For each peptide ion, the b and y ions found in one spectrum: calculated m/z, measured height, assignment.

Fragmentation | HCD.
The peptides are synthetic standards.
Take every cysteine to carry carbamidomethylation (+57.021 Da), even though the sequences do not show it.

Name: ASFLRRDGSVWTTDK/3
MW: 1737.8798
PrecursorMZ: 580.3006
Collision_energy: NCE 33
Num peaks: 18
147.1128 47 y_1
159.0764 4 b_2
262.1397 27 y_2
363.1874 13 y_3
366.2192 2 b_6^2+
423.7327 31 b_7^2+
452.2434 3 b_8^2+
464.2351 7 y_4
495.7594 6 b_9^2+
545.2936 23 b_10^2+
638.3333 24 b_11^2+
650.3144 6 y_5
688.8571 18 b_12^2+
717.3784 24 y_12^2+
739.3810 18 b_13^2+
749.3828 1 y_6
796.8944 100 b_14^2+
893.4363 5 y_8

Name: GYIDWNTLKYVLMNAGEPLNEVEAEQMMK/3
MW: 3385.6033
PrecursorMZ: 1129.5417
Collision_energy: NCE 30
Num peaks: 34
147.1128 12 y_1
221.0921 14 b_2
278.1533 12 y_2
334.1761 6 b_3
409.1938 12 y_3
449.2031 10 b_4
537.2524 19 y_4
546.2797 3 b_9^2+
627.8113 2 b_10^2+
635.2824 6 b_5
666.2949 18 y_5
677.3455 7 b_11^2+
709.8364 69 y_12^2+
733.8876 5 b_12^2+
737.3320 27 y_6
850.3730 9 b_7
866.3746 34 y_7
891.9478 15 b_15^2+
920.4586 3 b_16^2+
963.4570 10 b_8
965.4431 32 y_8
1091.5520 6 b_9
1094.4857 20 y_9
1208.5286 34 y_10
1254.6154 16 b_10
1321.6127 9 y_11
1353.6837 25 b_11
1418.6654 100 y_12
1466.7678 15 b_12
1547.7080 7 y_13
1597.8083 6 b_13
1604.7295 20 y_14
1675.7666 3 y_15
1968.9524 4 b_17

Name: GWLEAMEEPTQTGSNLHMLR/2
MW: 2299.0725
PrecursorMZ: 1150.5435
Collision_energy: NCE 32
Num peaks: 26
175.1190 10 y_1
244.1080 38 b_2
288.2030 7 y_2
357.1921 16 b_3
419.2435 11 y_3
486.2347 5 b_4
556.3024 14 y_4
557.2719 8 b_5
669.3865 4 y_5
677.8484 8 y_12^2+
688.3123 8 b_6
817.3549 5 b_7
872.4113 2 y_15^2+
907.9298 4 y_16^2+
927.4829 16 y_8
946.3975 4 b_8
1028.5305 22 y_9
1156.5891 9 y_10
1257.6368 5 y_11
1354.6896 100 y_12
1483.7322 28 y_13
1612.7748 25 y_14
1743.8153 11 y_15
1744.7847 8 b_16
1814.8524 5 y_16
1943.8950 5 y_17

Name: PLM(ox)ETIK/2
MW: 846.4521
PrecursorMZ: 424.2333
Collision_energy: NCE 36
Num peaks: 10
147.1128 100 y_1
211.1441 52 b_2
260.1969 30 y_2
358.1795 39 b_3
361.2445 41 y_3
487.2221 20 b_4
490.2871 23 y_4
588.2698 9 b_5
637.3225 30 y_5
750.4066 30 y_6

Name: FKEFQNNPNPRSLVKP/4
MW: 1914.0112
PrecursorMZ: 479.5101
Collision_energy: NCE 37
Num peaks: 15
116.0706 100 y_1
244.1656 15 y_2
276.1707 17 b_2
336.5381 9 y_9^3+
398.7556 10 y_7^2+
405.2133 24 b_3
455.7771 12 y_8^2+
504.3035 19 y_9^2+
552.2817 10 b_4
680.3402 7 b_5
699.4512 5 y_6
794.3832 7 b_6
796.5040 13 y_7
910.5469 7 y_8
1007.5997 6 y_9

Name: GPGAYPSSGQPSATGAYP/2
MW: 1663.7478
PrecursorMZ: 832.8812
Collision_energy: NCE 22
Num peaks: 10
116.0706 86 y_1
279.1339 100 y_2
446.2034 52 b_5
630.2882 19 b_7
763.3621 29 y_8
902.4003 76 b_10
1157.5222 28 b_13
1258.5698 23 b_14
1386.6284 88 b_16
1549.6918 46 b_17